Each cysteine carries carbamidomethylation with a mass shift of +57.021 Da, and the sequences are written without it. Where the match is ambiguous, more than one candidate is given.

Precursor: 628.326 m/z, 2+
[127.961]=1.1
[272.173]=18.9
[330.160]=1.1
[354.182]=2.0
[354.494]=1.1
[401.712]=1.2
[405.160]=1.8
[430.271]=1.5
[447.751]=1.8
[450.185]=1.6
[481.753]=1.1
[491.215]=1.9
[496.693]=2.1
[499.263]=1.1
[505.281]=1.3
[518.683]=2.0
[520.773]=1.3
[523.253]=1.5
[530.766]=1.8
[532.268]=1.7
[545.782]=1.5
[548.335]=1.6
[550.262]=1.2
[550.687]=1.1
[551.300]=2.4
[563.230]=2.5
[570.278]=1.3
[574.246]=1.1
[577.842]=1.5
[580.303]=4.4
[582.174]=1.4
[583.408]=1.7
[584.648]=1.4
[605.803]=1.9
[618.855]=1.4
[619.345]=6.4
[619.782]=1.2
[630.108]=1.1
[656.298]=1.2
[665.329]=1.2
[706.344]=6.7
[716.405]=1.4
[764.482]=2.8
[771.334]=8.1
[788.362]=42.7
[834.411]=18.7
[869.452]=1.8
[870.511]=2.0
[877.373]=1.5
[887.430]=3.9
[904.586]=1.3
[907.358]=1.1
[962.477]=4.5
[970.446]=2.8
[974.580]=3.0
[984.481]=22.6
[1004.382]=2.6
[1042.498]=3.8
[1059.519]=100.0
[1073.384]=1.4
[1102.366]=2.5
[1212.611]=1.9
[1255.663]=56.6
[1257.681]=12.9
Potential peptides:
- PVPQQGYVDPR	firm, 99%
Mods: none; Chemical formula: C56H86N16O17; Matched intensity: 45%; Cleavages seen: 6 of 10; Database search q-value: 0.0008; Precursor neutral mass: 1254.637 Da
Assigned peaks:
y2+	272.173
y6+	706.344
y7+	834.411
b8+	869.452
y8+	962.477
b9+	984.481
y9-NH3+	1042.498
y9+	1059.519

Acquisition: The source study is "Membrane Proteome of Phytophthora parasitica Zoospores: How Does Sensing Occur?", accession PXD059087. Organism(s): Phytophthora nicotianae. Peptides were generated by digestion with trypsin. The spectra were recorded on timsTOF Pro.